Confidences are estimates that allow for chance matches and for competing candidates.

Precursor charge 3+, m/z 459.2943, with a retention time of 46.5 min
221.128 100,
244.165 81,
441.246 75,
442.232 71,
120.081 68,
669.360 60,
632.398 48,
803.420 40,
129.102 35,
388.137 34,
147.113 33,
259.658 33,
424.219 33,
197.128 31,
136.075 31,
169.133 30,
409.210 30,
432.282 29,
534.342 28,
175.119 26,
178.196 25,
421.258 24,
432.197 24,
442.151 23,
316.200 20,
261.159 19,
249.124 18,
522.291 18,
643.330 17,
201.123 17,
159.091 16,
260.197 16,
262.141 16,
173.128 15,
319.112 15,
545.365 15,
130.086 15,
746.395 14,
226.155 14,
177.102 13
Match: LLH(cam)LPLSLTALK - weak; else (cam)-LLHLPLSLTALK - very weak
Localization is not certain.
Measured neutral mass: 1374.861 Da
Fragment assignments (first sequence): y(1) = 147.11, y(2) = 260.20, y(4) = 432.28, y(5) = 545.37, y(6) = 632.40, b(3) = 421.26, b(4) = 534.34, b(5)^2+ = 316.20, y(1)-H2O = 129.10, y(1)-NH3 = 130.09

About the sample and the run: Organism of origin: Homo sapiens. Conditions of this sample: strain: HEK-293T; material: cells; genotype: Flag empty vector; treatment: anti-Flag immunoprecipitation; time: 48 h after transfection; extract: Flag M2-agarose pull-down, SDS-PAGE. Protease for the digest: trypsin. Which instrument and fragmentation? Orbitrap Fusion Lumos and HCD.